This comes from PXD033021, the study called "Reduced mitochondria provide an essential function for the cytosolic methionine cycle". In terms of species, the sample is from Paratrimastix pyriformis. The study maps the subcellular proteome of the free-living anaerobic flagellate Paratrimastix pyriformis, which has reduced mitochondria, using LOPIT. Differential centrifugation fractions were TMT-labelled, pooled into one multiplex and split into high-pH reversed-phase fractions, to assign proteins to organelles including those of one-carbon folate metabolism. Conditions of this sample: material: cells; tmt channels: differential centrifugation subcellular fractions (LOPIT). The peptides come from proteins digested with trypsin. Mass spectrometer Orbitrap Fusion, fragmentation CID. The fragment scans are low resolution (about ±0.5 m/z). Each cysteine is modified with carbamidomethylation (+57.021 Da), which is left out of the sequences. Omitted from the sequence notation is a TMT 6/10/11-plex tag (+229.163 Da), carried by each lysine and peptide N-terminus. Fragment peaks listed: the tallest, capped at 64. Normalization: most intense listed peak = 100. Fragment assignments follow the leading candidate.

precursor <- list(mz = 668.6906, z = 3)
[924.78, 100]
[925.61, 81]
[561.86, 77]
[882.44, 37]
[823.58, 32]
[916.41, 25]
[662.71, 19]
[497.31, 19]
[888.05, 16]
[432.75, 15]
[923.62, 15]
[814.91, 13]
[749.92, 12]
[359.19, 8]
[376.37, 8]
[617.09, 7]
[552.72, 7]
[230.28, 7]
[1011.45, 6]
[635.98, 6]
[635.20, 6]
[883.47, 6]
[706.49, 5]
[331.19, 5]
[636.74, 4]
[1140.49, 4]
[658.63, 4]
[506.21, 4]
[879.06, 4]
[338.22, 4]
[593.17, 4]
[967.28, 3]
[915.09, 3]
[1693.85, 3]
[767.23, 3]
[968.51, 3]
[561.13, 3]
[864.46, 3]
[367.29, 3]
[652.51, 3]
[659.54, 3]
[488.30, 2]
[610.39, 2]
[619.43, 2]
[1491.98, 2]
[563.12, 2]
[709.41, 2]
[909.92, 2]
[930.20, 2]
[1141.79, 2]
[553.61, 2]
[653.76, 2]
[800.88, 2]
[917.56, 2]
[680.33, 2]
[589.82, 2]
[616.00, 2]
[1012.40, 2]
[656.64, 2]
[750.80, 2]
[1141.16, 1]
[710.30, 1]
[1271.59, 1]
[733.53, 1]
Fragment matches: 376.37 = y1, 367.29 = y2^2, 561.86 = y5^2, 619.43 = y6^2, 706.49 = y8^2, 749.92 = y9^2, 823.58 = y10^2, 359.19 = b1, 593.17 = b3, 680.33 = b4, 767.23 = b5, 882.44 = b6, 1011.45 = b7, 1140.49 = b8, 1271.59 = b9, 610.39 = y6-18^2, 488.30 = b2-18, 331.19 = a1, 432.75 = b6-18^2 or y3^2, 497.31 = b7-18^2 or y4^2, 883.47 = b6 13C, 1012.40 = b7 13C
What it could be:
1. EFSSSDEEMKK, 99%
Matched intensity: 40%
Taxon: Paratrimastix pyriformis